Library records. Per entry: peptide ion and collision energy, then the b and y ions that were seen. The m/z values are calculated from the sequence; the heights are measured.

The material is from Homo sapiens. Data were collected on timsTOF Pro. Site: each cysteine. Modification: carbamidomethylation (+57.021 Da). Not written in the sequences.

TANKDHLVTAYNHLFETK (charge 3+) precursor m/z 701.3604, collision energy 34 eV
1328.659 = 369 b12;
1322.674 = 149 y11;
1223.605 = 565 y10;
1214.616 = 59 b11;
1122.558 = 595 y9;
1051.553 = 428 b10;
1051.521 = 363 y8;
980.516 = 131 b9;
978.484 = 339 b17^2;
965.495 = 666 y16^2;
927.960 = 458 b16^2;
908.473 = 321 y15^2;
888.457 = 701 y7;
879.468 = 464 b8;
863.439 = 422 b15^2;
844.426 = 375 y14^2;
789.905 = 303 b14^2;
786.912 = 321 y13^2;
780.400 = 600 b7;
774.414 = 404 y6;
733.363 = 226 b13^2;
718.383 = 518 y12^2;
667.316 = 642 b6;
664.833 = 470 b12^2;
661.841 = 65 y11^2;
637.356 = 535 y5;
612.306 = 345 y10^2;
607.812 = 862 b11^2;
561.783 = 565 y9^2;
530.257 = 725 b5;
526.280 = 458 b10^2;
526.264 = 488 y8^2;
524.271 = 470 y4;
490.762 = 755 b9^2;
444.732 = 696 y7^2;
440.238 = 583 b8^2;
415.230 = 161 b4;
390.704 = 910 b7^2;
387.711 = 547 y6^2;
377.203 = 535 y3;
334.162 = 999 b6^2;
319.181 = 321 y5^2;
287.135 = 285 b3;
248.160 = 666 y2

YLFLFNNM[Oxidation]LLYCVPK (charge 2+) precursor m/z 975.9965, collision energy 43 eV
1414.686 = 270 y11;
1267.617 = 250 y10;
1153.574 = 114 y9;
1039.531 = 104 y8;
912.461 = 385 b7;
892.496 = 520 y7;
779.412 = 552 y6;
666.328 = 583 y5;
537.307 = 250 b4;
503.265 = 448 y4;
424.223 = 656 b3;
343.234 = 728 y3;
277.155 = 416 b2;
244.166 = 999 y2

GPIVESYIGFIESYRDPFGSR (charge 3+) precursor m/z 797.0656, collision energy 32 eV
1213.560 = 319 y10;
1118.058 = 302 y19^2;
1064.523 = 389 b19^2;
1063.546 = 54 b10;
1061.516 = 821 y18^2;
1011.981 = 999 y17^2;
997.485 = 248 y8;
947.460 = 561 y16^2;
916.477 = 275 b9;
913.952 = 54 b16^2;
903.944 = 162 y15^2;
859.456 = 238 b8;
822.412 = 319 y14^2;
765.870 = 470 y13^2;
746.372 = 448 b7;
737.360 = 378 y12^2;
663.826 = 308 y11^2;
607.283 = 378 y10^2;
583.309 = 383 b6;
563.294 = 826 y5;
542.762 = 119 y9^2;
496.277 = 735 b5;
466.241 = 470 y4;
367.234 = 778 b4;
268.166 = 502 b3

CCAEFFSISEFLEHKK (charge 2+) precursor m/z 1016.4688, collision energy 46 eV
1511.789 = 486 y12;
1364.721 = 220 y11;
1217.652 = 220 y10;
1130.620 = 422 y9;
1102.433 = 376 b9;
1017.536 = 467 y8;
1015.401 = 687 b8;
930.504 = 211 y7;
902.317 = 431 b7;
815.285 = 348 b6;
801.462 = 394 y6;
668.217 = 532 b5;
654.393 = 559 y5;
541.309 = 550 y4;
521.148 = 568 b4;
412.267 = 999 y3;
392.106 = 586 b3;
321.069 = 578 b2

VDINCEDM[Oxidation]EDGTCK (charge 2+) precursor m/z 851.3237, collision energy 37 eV
1374.461 = 116 y11;
1260.418 = 801 y10;
1237.435 = 116 b10;
1100.387 = 523 y9;
993.365 = 453 b8;
971.344 = 767 y8;
856.318 = 360 y7;
846.330 = 801 b7;
709.282 = 976 y6;
602.260 = 441 b5;
580.240 = 593 y5;
465.213 = 685 y4;
442.230 = 651 b4;
408.191 = 743 y3;
328.187 = 349 b3;
307.143 = 314 y2;
215.103 = 999 b2

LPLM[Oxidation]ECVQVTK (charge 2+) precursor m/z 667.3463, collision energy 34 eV
1187.580 = 180 b10;
1123.549 = 168 y9;
1086.532 = 120 b9;
1010.465 = 148 y8;
987.464 = 340 b8;
863.429 = 412 y7;
859.405 = 232 b7;
760.337 = 156 b6;
734.387 = 312 y6;
574.356 = 164 y5;
475.287 = 999 y4;
471.264 = 396 b4;
347.229 = 356 y3;
324.228 = 120 b3;
248.160 = 180 y2;
211.144 = 212 b2

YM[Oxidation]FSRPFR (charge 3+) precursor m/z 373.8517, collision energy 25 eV
575.341 = 293 y4;
419.240 = 682 y3;
405.224 = 467 y6^2;
399.684 = 60 b6^2;
351.157 = 520 b5^2;
331.690 = 628 y5^2;
322.187 = 479 y2;
311.106 = 311 b2;
288.174 = 365 y4^2;
210.124 = 999 y3^2

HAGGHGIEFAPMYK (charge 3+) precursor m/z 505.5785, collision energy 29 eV
977.459 = 263 b10;
885.417 = 331 y7;
759.353 = 53 b8;
756.375 = 352 y6;
653.816 = 337 y12^2;
630.311 = 58 b7;
609.307 = 337 y5;
538.269 = 520 y4;
517.227 = 515 b6;
489.233 = 536 b10^2;
460.205 = 558 b5;
453.714 = 631 b9^2;
441.217 = 410 y3;
380.180 = 999 b8^2;
323.146 = 268 b4;
315.659 = 458 b7^2;
310.176 = 358 y2;
266.125 = 368 b3;
259.117 = 626 b6^2;
230.606 = 804 b5^2;
209.103 = 510 b2